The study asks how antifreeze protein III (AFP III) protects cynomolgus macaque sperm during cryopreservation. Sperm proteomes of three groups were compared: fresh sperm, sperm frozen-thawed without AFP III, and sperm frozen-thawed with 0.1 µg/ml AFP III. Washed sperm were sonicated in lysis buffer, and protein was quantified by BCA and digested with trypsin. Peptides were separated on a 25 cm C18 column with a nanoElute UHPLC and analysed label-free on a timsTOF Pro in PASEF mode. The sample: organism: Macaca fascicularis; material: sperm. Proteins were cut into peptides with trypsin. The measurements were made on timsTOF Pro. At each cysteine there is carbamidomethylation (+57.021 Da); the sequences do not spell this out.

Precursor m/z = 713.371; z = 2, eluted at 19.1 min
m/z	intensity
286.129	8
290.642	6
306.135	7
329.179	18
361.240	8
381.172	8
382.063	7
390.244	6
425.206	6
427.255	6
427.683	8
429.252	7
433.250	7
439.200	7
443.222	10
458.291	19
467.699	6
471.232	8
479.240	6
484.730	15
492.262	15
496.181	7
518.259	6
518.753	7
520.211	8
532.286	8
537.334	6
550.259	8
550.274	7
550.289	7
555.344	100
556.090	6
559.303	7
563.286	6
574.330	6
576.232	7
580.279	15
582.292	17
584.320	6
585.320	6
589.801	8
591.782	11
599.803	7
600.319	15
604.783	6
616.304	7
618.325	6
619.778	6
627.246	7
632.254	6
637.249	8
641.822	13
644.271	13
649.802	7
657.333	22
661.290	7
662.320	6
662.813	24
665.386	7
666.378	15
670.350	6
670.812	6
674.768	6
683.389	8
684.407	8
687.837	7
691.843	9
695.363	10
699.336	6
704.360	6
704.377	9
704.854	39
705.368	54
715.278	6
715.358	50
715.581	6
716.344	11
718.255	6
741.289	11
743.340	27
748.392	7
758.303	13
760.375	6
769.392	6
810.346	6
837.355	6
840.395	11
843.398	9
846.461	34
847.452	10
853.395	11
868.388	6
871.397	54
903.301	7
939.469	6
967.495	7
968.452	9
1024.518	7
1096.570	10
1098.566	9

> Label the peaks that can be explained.
- y3, 361.240
- y4, 458.291
- y5, 555.344
- y7, 846.461
- y8++, 492.262
- y10++, 599.803
- b3, 329.179
- b4, 443.222
- b5, 580.279
- b6, 743.340
- b7, 871.397
- b8, 968.452
- b8++, 484.730
- b10++, 589.801
- y5-H2O, 537.334
- y6-H2O, 665.386
- y6-NH3, 666.378
- b4-H2O, 425.206
- b7-H2O, 853.395
- b7-NH3++, 427.683
- a7, 843.398
- precursor-H2O++, 704.377
- precursor-NH3++, 704.854

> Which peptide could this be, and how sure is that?
1. LNTNHYQPPLTK (prob. 0.99)

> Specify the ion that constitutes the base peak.
That's y5 at m/z 555.344, in other words the last 5 residues (PPLTK), charge 1+.

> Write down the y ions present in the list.
y3, y4, y5, y7, y8 and y10.

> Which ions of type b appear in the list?
b3, b4, b5, b6, b7, b8 and b10.